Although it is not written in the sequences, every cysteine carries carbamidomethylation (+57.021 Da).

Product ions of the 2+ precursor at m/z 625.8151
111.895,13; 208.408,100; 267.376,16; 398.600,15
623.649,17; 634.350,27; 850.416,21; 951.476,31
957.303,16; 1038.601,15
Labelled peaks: y6 (634.350), y8 +SE (850.416), y9 +T (951.476)
Best match: IDATSESTLASR, 90%
Modifications: none
Molecular formula: C50H87N15O22
Error: +0.5 ppm
Matched intensity: 29%
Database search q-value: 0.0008
Taxon: Felis catus
Stretches of unproven order: I1-A3, S5-E6, S7-R12

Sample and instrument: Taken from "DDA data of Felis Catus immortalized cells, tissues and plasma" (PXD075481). This sample is of Felis catus origin. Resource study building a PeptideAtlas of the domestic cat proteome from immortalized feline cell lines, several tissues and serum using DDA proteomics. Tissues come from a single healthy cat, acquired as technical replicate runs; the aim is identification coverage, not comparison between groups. Sample conditions: material: brain tissue; health: healthy. enzyme=trypsin. Measured on Q Exactive HF (HCD).